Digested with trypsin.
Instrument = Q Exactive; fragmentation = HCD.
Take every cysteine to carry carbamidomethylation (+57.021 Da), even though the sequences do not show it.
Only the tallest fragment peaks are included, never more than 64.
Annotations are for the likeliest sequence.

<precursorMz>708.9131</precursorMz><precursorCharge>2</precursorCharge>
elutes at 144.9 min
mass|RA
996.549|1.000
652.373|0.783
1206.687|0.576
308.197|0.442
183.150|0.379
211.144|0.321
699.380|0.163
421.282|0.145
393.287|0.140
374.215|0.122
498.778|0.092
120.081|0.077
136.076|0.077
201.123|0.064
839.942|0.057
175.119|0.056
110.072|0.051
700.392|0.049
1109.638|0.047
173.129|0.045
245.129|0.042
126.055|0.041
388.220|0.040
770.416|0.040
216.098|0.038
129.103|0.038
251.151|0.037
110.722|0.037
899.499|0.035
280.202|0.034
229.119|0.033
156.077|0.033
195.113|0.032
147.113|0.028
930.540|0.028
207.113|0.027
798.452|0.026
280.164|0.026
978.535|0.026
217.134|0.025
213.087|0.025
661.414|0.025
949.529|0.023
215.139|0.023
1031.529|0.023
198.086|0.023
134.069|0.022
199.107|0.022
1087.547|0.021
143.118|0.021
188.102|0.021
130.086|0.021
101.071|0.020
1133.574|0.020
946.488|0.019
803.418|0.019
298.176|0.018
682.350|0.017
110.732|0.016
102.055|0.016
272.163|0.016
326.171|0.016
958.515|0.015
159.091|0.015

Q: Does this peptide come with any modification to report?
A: No modification to report.

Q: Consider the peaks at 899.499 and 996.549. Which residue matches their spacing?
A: Taking the difference yields 97.050, in agreement with proline (P), residue mass 97.053.

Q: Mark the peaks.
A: {"y1": 175.119, "y3": 374.215, "y6": 699.380, "y7": 798.452, "y8": 899.499, "y9": 996.549, "y9^2": 498.778, "y10": 1109.638, "y11": 1206.687, "y12^2": 652.373, "b2": 211.144, "b3": 308.197, "b4": 421.282, "y6-NH3": 682.350, "y9-H2O": 978.535, "a2": 183.150, "a3": 280.202, "a4": 393.287, "int TV-CO": 173.129, "int PP": 195.113, "int PT": 199.107, "int TV": 201.123, "int ID": 229.119, "int PTV-H2O": 280.164, "int PTV": 298.176, "int PID": 326.171, "immonium Q": 101.071}

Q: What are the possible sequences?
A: LPPIPTVPIDAQR - secure, 99%

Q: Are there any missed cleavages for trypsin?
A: Zero missed sites.

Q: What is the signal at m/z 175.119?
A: At m/z 175.119 the ion is y1, which denotes the last residue (R), charge 1+.

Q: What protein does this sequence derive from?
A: Translocase of outer mitochondrial membrane 34 (TOMM34, A0A8V0ZKZ6, Gallus gallus), residues 139 to 151.